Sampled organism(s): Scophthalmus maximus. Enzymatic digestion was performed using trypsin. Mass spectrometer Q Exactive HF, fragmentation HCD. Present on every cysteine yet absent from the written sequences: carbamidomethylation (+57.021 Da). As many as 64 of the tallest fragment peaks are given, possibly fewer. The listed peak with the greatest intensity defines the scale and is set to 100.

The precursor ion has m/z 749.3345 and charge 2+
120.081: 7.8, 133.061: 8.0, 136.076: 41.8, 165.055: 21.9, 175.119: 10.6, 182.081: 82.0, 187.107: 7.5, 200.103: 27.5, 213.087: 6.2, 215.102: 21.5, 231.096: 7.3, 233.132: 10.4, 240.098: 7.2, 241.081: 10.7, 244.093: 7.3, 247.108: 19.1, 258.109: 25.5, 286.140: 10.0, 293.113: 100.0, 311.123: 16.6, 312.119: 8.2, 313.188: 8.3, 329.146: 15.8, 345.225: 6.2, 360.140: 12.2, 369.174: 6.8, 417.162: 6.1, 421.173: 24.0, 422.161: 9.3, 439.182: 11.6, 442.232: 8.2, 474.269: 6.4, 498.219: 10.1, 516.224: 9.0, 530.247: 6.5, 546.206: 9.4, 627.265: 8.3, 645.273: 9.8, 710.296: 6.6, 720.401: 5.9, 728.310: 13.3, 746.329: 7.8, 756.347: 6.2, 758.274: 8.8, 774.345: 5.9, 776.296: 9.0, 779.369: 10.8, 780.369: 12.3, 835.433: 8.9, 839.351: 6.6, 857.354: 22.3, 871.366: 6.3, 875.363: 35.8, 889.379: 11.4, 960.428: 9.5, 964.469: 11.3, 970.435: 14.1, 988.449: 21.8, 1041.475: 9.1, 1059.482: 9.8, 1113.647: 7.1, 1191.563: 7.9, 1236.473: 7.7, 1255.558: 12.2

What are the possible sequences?
VDATEETELAQEY
ID confidence: 99%

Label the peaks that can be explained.
293.113 -> y2-H2O; 182.081 -> y1; 136.076 -> Imm-Y; 875.363 -> b8; 200.103 -> AQ internal; 258.109 -> QE internal; 421.173 -> y3-H2O; 857.354 -> b8-H2O; 988.449 -> b9; 215.102 -> b2; 311.123 -> y2; 329.146 -> AQE internal; 970.435 -> b9-H2O; 728.310 -> b7-H2O; 360.140 -> TEE internal; 439.182 -> y3; 498.219 -> b5-H2O; 286.140 -> b3; 645.273 -> b6; 1059.482 -> b10; 1041.475 -> b10-H2O; 313.188 -> LAQ internal; 627.265 -> b6-H2O; 442.232 -> ELAQ internal; 187.107 -> a2; 231.096 -> TE internal; 240.098 -> QE-H2O internal; 369.174 -> b4-H2O; 213.087 -> TE-H2O internal; 417.162 -> DATE internal